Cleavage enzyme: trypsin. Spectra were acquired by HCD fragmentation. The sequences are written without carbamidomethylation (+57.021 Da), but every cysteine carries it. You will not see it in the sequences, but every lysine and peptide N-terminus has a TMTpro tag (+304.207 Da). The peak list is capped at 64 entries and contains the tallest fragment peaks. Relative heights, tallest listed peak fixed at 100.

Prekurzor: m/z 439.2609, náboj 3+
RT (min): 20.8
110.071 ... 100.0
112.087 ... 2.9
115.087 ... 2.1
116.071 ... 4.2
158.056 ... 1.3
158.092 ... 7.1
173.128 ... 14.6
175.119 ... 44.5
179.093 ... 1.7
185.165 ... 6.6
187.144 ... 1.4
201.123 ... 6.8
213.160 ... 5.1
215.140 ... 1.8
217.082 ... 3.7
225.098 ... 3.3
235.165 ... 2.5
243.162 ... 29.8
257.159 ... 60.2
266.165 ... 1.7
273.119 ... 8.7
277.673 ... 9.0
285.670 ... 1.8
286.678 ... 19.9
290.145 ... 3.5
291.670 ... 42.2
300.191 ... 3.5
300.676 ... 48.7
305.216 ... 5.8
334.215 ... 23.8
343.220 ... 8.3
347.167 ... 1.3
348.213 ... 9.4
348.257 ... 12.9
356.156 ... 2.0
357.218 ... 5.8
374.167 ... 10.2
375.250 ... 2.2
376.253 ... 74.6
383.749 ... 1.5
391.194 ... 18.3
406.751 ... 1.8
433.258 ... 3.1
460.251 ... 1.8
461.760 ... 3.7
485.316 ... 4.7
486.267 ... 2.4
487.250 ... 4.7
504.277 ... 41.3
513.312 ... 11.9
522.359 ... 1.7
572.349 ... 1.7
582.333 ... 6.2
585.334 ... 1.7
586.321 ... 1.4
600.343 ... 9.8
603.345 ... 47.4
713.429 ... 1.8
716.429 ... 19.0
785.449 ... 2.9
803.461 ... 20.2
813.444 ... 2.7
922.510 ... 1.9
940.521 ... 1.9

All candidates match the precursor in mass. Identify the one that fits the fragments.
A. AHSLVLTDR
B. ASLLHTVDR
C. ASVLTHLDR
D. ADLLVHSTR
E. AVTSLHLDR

The peptide is AHSLVLTDR (A).

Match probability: 99%
Fragment assignments:
ion	m/z
y1	175.119
y2	290.145
y3	391.194
y4	504.277
y5	603.345
y6	716.429
y7	803.461
y8	940.521
b1	376.253
b2	513.312
b2^2+	257.159
b3	600.343
b3^2+	300.676
b4	713.429
b4^2+	357.218
b5^2+	406.751
y1-NH3	158.092
y2-NH3	273.119
y3-NH3	374.167
y4-H2O	486.267
y4-NH3	487.250
y5-H2O	585.334
y5-NH3	586.321
y7-H2O	785.449
y8-H2O	922.510
y8-H2O^2+	461.760
b3-H2O	582.333
b3-H2O^2+	291.670
b4-H2O^2+	348.213
a1	348.257
a2	485.316
a3	572.349
p-H2O^3+	433.258
internal SL-CO	173.128
internal LV-CO	185.165
internal LT-CO	187.144
internal SL	201.123
internal LV	213.160
internal LT	215.140
internal TD	217.082
internal HS	225.098
internal SLV	300.191
immonium H	110.071
immonium R-NH3	112.087
tag ion	305.216